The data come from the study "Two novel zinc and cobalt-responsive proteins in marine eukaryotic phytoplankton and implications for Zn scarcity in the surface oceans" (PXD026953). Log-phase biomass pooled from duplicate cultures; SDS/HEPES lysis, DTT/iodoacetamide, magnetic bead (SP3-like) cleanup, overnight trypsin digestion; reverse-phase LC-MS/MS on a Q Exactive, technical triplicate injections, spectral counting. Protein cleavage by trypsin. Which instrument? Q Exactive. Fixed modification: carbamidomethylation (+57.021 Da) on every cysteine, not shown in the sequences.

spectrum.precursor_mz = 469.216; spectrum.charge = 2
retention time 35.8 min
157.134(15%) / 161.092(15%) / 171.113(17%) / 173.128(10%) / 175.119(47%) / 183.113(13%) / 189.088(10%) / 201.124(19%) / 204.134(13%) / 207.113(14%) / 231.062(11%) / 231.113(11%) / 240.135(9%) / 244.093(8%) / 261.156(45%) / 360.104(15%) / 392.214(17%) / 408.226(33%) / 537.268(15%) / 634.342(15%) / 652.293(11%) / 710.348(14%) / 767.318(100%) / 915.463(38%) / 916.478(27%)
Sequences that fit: {"AVDDEFGGK": 0.99}
Molecular formula: C40H60N10O16
Calculated monoisotopic mass: 936.4189 Da
Share of listed intensity explained: 48%
Bonds covered: 6 of 8
From protein: Hyaluronan/mRNA-binding protein domain-containing protein (THAPSDRAFT_20570, B8BSQ6)
Order not fixed by the main ion series: A1-V2, G8-K9
Annotated peaks: 171.113 = b2 | 204.134 = y2 | 231.062 = internal-DD | 261.156 = y3 | 360.104 = internal-DDE | 408.226 = y4 | 537.268 = y5 | 652.293 = y6 | 767.318 = y7